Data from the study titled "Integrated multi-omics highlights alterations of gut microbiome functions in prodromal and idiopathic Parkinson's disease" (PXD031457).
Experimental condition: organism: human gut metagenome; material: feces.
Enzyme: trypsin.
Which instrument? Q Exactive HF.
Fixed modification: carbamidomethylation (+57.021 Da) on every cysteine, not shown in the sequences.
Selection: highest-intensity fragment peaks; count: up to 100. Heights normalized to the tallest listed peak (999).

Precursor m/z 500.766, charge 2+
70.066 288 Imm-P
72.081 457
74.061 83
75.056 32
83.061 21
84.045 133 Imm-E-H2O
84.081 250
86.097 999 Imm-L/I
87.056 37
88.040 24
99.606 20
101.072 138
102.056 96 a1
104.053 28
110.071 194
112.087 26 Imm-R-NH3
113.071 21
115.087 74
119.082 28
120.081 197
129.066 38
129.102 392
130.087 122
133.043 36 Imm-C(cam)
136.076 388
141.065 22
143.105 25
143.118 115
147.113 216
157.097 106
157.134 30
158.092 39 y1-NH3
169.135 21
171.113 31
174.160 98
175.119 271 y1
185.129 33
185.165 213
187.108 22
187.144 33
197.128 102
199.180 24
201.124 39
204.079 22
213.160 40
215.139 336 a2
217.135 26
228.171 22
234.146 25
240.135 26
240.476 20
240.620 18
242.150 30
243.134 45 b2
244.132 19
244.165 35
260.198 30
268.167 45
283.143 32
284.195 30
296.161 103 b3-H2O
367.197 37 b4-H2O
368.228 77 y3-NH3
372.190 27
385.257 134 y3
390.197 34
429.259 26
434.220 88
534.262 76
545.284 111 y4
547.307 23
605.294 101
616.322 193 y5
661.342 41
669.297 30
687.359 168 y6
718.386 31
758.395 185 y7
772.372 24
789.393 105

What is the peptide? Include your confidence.
ELAAACPLR (high)

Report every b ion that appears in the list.
b2.